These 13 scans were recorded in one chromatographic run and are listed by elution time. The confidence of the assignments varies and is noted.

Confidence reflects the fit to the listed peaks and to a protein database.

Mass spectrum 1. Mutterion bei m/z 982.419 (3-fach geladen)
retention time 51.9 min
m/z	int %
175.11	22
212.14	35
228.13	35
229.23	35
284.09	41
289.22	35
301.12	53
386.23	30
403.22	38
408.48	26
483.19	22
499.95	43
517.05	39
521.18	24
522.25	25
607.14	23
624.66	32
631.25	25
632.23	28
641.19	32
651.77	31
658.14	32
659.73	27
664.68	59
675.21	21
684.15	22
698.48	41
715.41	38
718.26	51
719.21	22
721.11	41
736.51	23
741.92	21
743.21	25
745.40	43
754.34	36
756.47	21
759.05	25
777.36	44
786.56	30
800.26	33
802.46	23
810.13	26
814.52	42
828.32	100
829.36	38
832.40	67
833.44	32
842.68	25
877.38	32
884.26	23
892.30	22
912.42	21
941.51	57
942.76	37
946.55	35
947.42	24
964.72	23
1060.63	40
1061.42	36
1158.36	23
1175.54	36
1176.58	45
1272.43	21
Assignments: 175.11 = y1, 289.22 = y2, 403.22 = y3, 517.05 = y4, 631.25 = y5, 718.26 = y6, 832.40 = y7, 946.55 = y8, 1060.63 = y9, 1175.54 = y10, 301.12 = b2, 658.14 = b5, 828.32 = b7, 941.51 = b8, 386.23 = y3-NH3, 1158.36 = b21 2+ or y10-NH3, 1272.43 = b23 2+ or y11-NH3, 719.21 = y6 iso1, 829.36 = b7 iso1, 833.44 = y7 iso1, 947.42 = y8 iso1
Ranking:
1. YHQNN[Deamidated]GIINNDGSNNNDNNNSNNNNR	70%
2. YHQN[Deamidated]NGIINNDGSNNNDNNNSNNNNR	15%
3. YHQ[Deamidated]NNGIINNDGSNNNDNNNSNNNNR	10%
Source protein: Meiotic activator RIM4 (RIM4, P38741); Measured neutral mass: 2944.235 Da

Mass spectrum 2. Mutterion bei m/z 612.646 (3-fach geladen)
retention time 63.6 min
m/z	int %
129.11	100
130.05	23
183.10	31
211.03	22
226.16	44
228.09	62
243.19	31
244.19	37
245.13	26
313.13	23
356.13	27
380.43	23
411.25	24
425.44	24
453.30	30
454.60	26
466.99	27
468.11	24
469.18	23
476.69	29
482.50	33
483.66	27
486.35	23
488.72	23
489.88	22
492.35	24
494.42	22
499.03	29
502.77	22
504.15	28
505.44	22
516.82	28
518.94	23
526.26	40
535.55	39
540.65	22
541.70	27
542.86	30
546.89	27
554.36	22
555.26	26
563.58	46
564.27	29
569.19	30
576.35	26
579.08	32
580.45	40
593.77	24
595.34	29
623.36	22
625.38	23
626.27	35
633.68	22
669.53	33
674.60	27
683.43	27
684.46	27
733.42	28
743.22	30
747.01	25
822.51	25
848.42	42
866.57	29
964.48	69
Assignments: 244.19 = y2, 411.25 = y3, 626.27 = y5, 964.48 = y8, 482.50 = y8 2+, 546.89 = y9 2+, 683.43 = y12 2+, 228.09 = b2, 356.13 = b3, 129.11 = y1-H2O, 226.16 = y2-H2O, 313.13 = y3-H3PO4
Ranking:
1. LNQNSSVKPQINTS[Phospho]PK selected as M+1	90%
Share of listed intensity explained: 26%; Source protein: Nuclear mRNA export protein SAC3 (SAC3, P46674); Measured neutral mass: 1834.916 Da (M+1 peak)

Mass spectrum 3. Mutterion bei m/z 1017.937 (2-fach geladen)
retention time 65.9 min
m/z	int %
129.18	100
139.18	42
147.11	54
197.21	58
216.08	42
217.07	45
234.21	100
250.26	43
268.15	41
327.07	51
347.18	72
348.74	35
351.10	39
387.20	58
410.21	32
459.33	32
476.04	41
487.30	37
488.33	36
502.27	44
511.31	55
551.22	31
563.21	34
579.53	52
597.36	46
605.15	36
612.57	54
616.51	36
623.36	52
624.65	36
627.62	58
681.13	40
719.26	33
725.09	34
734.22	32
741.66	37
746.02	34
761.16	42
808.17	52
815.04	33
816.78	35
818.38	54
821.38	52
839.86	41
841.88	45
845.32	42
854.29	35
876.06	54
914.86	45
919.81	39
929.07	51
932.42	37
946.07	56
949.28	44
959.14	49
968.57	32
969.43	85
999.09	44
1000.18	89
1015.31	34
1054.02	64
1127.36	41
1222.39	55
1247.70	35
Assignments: 147.11 = y1, 234.21 = y2, 347.18 = y3, 605.15 = y5, 719.26 = y6, 1015.31 = y8, 217.07 = b2, 932.42 = b8, 968.57 = precursor-H3PO4 2+
Ranking:
1. ESSEKEELSS[Phospho]ENEELSK selected as M+1	55%
2. ESSEKEELS[Phospho]SENEELSK selected as M+1	40%
Source protein: Trimethylguanosine synthase (TGS1, Q12052); Measured neutral mass: 2033.859 Da (M+1 peak)

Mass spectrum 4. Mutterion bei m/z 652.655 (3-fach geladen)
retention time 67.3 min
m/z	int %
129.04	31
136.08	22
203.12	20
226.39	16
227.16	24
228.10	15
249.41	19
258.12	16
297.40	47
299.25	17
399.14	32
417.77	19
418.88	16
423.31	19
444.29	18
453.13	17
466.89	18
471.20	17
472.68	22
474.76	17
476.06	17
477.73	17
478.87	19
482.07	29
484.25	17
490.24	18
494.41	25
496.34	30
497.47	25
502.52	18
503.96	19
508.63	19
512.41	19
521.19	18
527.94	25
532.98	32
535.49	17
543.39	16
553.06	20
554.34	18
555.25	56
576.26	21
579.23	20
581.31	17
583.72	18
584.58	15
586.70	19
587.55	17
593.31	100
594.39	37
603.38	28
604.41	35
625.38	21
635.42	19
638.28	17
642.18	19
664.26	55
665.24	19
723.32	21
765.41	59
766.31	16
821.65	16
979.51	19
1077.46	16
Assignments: 399.14 = y3, 496.34 = y4, 593.31 = y5, 297.40 = y5 2+, 664.26 = y6, 765.41 = y7, 553.06 = y10 2+, 625.38 = b5, 474.76 = b8 2+, 1077.46 = b9, 576.26 = y5-NH3, 979.51 = b9-H3PO4, 490.24 = b9-H3PO4 2+, 532.98 = b15-H3PO4 3+, 594.39 = y5 iso1, 665.24 = y6 iso1, 766.31 = y7 iso1
Ranking:
1. T[Phospho]ESVKPEPEITAPPHSR selected as M+1	70%
2. TES[Phospho]VKPEPEITAPPHSR selected as M+1	20%
Source protein: Quinidine resistance protein 2 (QDR2, P40474); Measured neutral mass: 1954.943 Da (M+1 peak)

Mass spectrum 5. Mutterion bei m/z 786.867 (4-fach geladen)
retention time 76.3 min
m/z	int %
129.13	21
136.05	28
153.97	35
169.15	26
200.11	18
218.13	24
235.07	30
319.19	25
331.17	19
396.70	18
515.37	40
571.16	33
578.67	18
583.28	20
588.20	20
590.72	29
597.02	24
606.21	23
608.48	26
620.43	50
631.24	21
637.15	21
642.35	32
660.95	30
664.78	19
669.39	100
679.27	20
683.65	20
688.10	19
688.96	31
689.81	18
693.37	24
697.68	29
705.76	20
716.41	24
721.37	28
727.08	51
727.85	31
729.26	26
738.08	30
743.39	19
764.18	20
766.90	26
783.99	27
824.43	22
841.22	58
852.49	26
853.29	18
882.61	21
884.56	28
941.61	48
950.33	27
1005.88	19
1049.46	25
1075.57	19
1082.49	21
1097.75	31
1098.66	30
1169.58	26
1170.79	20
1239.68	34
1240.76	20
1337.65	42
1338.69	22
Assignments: 597.02 = y10 2+, 1005.88 = y18 2+, 1049.46 = y19 2+, 950.33 = b8, 688.96 = b12 2+, 721.37 = b7-H3PO4, 852.49 = b8-H3PO4, 884.56 = b17-H3PO4 2+, 129.13 = a1, 683.65 = b13-H3PO4 2+ or y12 2+, 841.22 = y15 2+ or b16-H3PO4 2+, 1097.75 = b21-H2O 2+ or y20 2+, 136.05 = immonium Y
Ranking:
1. RS[Phospho]PSTPIMPSQNSNNSSSTSAIRPN[Deamidated]NYR	35%
2. RS[Phospho]PSTPIMPSQNSNNSSSTSAIRPNN[Deamidated]YR	20%
3. RS[Phospho]PSTPIMPSQNSN[Deamidated]NSSSTSAIRPNNYR	10%
4. RS[Phospho]PSTPIMPSQN[Deamidated]SNNSSSTSAIRPNNYR	10%
Measured neutral mass: 3143.439 Da

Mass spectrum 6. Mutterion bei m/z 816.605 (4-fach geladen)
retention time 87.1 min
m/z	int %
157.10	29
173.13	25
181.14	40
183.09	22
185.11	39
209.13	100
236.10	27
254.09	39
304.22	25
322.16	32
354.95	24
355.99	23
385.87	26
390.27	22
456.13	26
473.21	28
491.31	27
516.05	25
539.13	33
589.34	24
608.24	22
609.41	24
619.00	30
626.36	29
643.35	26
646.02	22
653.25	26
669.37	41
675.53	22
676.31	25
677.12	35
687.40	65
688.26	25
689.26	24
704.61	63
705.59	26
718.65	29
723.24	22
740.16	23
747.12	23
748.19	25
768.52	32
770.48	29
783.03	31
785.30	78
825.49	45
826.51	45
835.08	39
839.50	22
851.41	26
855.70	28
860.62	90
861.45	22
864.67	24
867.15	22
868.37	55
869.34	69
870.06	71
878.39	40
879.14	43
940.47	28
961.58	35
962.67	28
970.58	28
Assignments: 589.34 = y5, 785.30 = y7, 209.13 = b2, 322.16 = b3, 653.25 = b6, 740.16 = b7, 940.47 = b9, 704.61 = b14 2+, 835.08 = b17 2+, 878.39 = b18 2+, 970.58 = b20 2+, 390.27 = y4-H3PO4, 491.31 = y5-H3PO4, 687.40 = y7-H3PO4, 304.22 = b3-H2O, 181.14 = a2
Ranking:
1. HALSEDSISHTGN[Deamidated]GSSSSPSSAS[Phospho]LTPVTSSS[Phospho]K	85%
Share of listed intensity explained: 30%; Source protein: Ubiquitin ligase-binding protein BUL1 (BUL1, P48524); Measured neutral mass: 3262.391 Da

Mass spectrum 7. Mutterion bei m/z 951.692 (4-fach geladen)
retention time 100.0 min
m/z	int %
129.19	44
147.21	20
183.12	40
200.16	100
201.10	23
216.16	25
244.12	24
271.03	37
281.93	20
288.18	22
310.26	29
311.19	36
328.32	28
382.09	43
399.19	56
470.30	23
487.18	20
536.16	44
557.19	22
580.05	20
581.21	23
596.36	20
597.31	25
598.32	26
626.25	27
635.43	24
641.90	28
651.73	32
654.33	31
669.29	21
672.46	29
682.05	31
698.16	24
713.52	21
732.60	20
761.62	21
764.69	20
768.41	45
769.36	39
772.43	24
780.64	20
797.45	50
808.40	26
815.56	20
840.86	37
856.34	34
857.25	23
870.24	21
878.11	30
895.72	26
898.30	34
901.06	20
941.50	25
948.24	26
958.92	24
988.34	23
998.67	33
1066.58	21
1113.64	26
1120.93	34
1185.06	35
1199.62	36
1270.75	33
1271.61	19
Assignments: 147.21 = y1, 310.26 = y2, 654.33 = y5, 769.36 = y6, 856.34 = y7, 1199.62 = y10, 1270.75 = y11, 200.16 = b2, 271.03 = b3, 399.19 = b4, 470.30 = b5, 598.32 = b6, 669.29 = b7, 797.45 = b8, 129.19 = y1-H2O, 840.86 = y15-H3PO4 2+, 183.12 = b2-NH3, 581.21 = b6-NH3, 1066.58 = b11-NH3, 857.25 = y7 iso1, 1271.61 = y11 iso1
Ranking:
1. AQAQAQAQAQSQAQTSIEALT[Phospho]PTEATNQSDTNEYK selected as M+1	60%
2. AQAQAQAQAQSQAQTSIEALTPT[Phospho]EATNQSDTNEYK selected as M+1	15%
3. AQAQAQAQAQSQAQTS[Phospho]IEALTPTEATNQSDTNEYK selected as M+1	5%
4. AQAQAQAQAQS[Phospho]QAQTSIEALTPTEATNQSDTNEYK selected as M+1	5%
Source protein: Styryl dye vacuolar localization protein 3 (SVL3, Q03088); Measured neutral mass: 3802.739 Da (M+1 peak)

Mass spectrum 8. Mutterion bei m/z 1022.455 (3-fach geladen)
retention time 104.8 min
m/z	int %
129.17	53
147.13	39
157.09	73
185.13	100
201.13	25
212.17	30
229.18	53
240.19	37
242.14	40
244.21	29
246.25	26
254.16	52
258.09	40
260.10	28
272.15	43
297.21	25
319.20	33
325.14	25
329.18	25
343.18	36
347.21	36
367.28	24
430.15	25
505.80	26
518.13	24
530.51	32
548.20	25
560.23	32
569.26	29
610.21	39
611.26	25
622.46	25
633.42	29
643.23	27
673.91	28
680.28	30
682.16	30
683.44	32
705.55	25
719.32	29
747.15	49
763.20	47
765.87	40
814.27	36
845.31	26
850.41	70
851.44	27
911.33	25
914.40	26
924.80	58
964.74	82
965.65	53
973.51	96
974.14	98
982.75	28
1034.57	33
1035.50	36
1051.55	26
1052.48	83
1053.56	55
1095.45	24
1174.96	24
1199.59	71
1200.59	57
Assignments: 147.13 = y1, 260.10 = y2, 347.21 = y3, 548.20 = y5, 850.41 = y8, 1052.48 = y10, 1199.59 = y11, 185.13 = b2, 272.15 = b3, 343.18 = b4, 430.15 = b5, 1035.50 = b10, 518.13 = b10 2+, 129.17 = y1-H2O, 242.14 = y2-H2O, 329.18 = y3-H2O, 254.16 = b3-H2O, 325.14 = b4-H2O, 1051.55 = b11-H3PO4, 157.09 = a2, 244.21 = a3, 763.20 = b15-H3PO4 2+ or y7, 851.44 = y8 iso1, 1053.56 = y10 iso1, 1200.59 = y11 iso1
Ranking:
1. LASASSS[Phospho]LTHNDLMNNEFSDSTNNSSLK selected as M+1	45%
2. LASASSSLT[Phospho]HNDLMNNEFSDSTNNSSLK selected as M+1	30%
3. LASASS[Phospho]SLTHNDLMNNEFSDSTNNSSLK selected as M+1	20%
Source protein: Suppressor of yeast profilin deletion (SYP1, P25623); Measured neutral mass: 3064.343 Da (M+1 peak)

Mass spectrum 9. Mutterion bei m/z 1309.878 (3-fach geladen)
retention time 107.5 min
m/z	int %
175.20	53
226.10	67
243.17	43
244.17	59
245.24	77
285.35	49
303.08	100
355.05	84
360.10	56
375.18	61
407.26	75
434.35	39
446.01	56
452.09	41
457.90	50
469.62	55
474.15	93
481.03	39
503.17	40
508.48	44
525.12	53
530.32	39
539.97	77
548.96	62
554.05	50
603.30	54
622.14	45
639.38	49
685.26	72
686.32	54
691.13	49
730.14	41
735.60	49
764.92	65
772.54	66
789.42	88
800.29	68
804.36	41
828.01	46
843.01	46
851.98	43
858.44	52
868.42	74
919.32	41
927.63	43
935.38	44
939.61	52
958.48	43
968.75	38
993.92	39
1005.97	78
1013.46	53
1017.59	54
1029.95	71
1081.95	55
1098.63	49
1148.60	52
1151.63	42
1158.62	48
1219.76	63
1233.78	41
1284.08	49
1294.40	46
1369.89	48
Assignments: 375.18 = y3, 474.15 = y4, 789.42 = y7, 1017.59 = y9, 244.17 = b2, 603.30 = y5 or b5
Ranking:
1. ENEDDNTGDADDEVEDDTNQVESANTSIDGEEVIDK selected as M+1	60%
Measured neutral mass: 3926.612 Da (M+1 peak)

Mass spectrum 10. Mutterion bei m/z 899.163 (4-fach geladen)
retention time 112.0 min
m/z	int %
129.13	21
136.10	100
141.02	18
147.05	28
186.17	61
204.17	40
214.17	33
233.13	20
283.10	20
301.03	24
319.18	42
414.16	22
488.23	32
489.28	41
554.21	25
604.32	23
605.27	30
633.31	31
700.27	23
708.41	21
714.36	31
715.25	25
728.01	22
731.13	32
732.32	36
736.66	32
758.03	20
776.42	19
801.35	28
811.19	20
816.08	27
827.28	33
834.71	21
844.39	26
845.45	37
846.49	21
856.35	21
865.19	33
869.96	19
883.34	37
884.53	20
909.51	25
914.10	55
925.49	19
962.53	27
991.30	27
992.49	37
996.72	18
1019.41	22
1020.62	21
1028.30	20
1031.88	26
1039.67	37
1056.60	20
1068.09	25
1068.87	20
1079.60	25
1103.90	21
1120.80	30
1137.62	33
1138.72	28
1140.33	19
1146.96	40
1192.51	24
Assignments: 147.05 = y1, 204.17 = y2, 319.18 = y3, 489.28 = y5, 604.32 = y6, 732.32 = y7, 845.45 = y8, 992.49 = y9, 214.17 = b2, 816.08 = b14 2+, 914.10 = b16 2+, 962.53 = b17 2+, 129.13 = y1-H2O, 714.36 = y7-H2O, 605.27 = b12-H3PO4 2+, 865.19 = b16-H3PO4 2+, 1019.41 = b19-H3PO4 2+, 186.17 = a2 or y2-H2O, 414.16 = b8-H3PO4 2+ or y4-H2O, 1192.51 = y21 2+ or b11-H2O, 136.10 = immonium Y, 846.49 = y8 iso1
Ranking:
1. NVASSRT[Phospho]EPSTPS[Phospho]RPVPPDSSYEFIQDGLN[Deamidated]GK	90%
Share of listed intensity explained: 43%; Source protein: Serine/threonine-protein kinase BCK1/SLK1/SSP31 (BCK1, Q01389); Measured neutral mass: 3592.623 Da

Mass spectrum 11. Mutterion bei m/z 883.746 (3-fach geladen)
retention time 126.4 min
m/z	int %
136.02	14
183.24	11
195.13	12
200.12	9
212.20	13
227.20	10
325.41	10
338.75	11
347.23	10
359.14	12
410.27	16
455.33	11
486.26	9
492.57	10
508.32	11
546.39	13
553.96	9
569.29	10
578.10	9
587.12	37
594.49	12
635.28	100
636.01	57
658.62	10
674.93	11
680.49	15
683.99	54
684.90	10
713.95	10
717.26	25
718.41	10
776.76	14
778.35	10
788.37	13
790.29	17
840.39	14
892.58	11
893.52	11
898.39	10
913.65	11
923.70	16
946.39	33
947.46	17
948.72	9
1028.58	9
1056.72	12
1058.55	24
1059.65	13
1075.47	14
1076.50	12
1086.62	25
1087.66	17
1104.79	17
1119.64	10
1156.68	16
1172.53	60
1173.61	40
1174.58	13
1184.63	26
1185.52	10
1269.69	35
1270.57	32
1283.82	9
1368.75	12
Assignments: 717.26 = y6, 359.14 = y6 2+, 788.37 = y7, 946.39 = y9, 1075.47 = y10, 1172.53 = y11, 587.12 = y11 2+, 1269.69 = y12, 635.28 = y12 2+, 683.99 = y13 2+, 508.32 = b4, 674.93 = y13-H2O 2+, 410.27 = b4-H3PO4, 778.35 = b13-H2O 2+, 136.02 = immonium Y, 718.41 = y6 iso1, 947.46 = y9 iso1, 1076.50 = y10 iso1, 1173.61 = y11 iso1, 1270.57 = y12 iso1
Ranking:
1. LGT[Phospho]RPSS[Phospho]LFYPPPEGTAPYQGPR selected as M+1	50%
2. LGT[Phospho]RPS[Phospho]SLFYPPPEGTAPYQGPR selected as M+1	15%
3. LGTRPS[Phospho]S[Phospho]LFYPPPEGTAPYQGPR selected as M+1	15%
4. LGT[Phospho]RPSSLFY[Phospho]PPPEGTAPYQGPR selected as M+1	10%
Source protein: Bud site selection protein 9 (BUD9, P53226); Measured neutral mass: 2648.216 Da (M+1 peak)

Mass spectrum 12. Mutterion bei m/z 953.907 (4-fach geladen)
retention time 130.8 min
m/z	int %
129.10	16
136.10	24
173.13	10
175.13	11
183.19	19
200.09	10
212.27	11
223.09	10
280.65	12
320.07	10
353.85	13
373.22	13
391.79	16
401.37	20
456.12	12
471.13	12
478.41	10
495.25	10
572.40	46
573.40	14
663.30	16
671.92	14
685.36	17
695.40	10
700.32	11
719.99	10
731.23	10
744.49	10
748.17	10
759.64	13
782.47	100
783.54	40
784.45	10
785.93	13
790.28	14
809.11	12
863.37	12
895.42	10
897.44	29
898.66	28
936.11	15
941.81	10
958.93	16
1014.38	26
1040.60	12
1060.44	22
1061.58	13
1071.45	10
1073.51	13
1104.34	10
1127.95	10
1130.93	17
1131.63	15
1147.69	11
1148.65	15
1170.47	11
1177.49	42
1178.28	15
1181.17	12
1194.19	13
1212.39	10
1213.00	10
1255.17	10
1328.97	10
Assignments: 175.13 = y1, 401.37 = y3, 572.40 = y5, 685.36 = y6, 782.47 = y7, 391.79 = y7 2+, 897.44 = y8, 1060.44 = y9, 1147.69 = y10, 958.93 = y17 2+, 759.64 = y21 3+, 373.22 = b3, 136.10 = immonium Y, 573.40 = y5 iso1, 783.54 = y7 iso1, 1061.58 = y9 iso1
Ranking:
1. SREAQS[Phospho]EES[Phospho]EDEESGSKEN[Deamidated]GEPLSYDPLGNLIR	40%
2. SREAQ[Deamidated]S[Phospho]EES[Phospho]EDEESGSKENGEPLSYDPLGNLIR	35%
3. SREAQS[Phospho]EES[Phospho]EDEESGSKENGEPLSYDPLGN[Deamidated]LIR	5%
Measured neutral mass: 3811.599 Da

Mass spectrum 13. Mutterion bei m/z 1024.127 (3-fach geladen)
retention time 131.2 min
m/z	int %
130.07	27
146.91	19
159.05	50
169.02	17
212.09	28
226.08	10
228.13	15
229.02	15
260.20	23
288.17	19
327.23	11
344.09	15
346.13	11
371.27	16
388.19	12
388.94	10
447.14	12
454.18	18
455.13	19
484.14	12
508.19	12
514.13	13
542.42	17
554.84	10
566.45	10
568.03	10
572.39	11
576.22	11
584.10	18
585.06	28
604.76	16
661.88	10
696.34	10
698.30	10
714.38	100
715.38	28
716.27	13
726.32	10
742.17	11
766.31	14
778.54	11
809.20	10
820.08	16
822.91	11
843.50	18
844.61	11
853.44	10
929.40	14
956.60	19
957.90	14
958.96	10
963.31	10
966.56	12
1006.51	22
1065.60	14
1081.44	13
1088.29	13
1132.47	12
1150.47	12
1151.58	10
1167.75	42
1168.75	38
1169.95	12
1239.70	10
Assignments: 260.20 = y2, 388.19 = y3, 714.38 = y6, 843.50 = y7, 956.60 = y8, 1167.75 = y10, 766.31 = b7, 966.56 = b9, 130.07 = y1-NH3, 371.27 = y3-NH3, 696.34 = y6-H2O, 288.17 = b3-H2O, 715.38 = y6 iso1, 844.61 = y7 iso1, 1168.75 = y10 iso1
Ranking:
1. GTFTEDDAEQSS[Phospho]PVWTAPNLEPNDQLK selected as M+1	55%
2. GTFTEDDAEQSSPVWT[Phospho]APNLEPNDQLK selected as M+1	20%
3. GTFTEDDAEQS[Phospho]SPVWTAPNLEPNDQLK selected as M+1	15%
Source protein: Ubiquitin carboxyl-terminal hydrolase 7 (UBP7, P40453); Measured neutral mass: 3069.359 Da (M+1 peak)

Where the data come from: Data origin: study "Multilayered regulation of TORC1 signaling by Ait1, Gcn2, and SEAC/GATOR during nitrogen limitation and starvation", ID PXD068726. Taxon: Saccharomyces cerevisiae. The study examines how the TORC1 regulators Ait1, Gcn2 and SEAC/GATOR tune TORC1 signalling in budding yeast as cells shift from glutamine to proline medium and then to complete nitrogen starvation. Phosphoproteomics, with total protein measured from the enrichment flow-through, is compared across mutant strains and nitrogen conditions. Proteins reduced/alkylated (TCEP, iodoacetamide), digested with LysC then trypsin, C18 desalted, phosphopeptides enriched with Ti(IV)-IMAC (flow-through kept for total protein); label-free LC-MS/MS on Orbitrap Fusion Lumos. For digestion, trypsin was used. The measurements were made on Orbitrap Fusion Lumos. The fragment scans are low resolution (about ±0.5 m/z).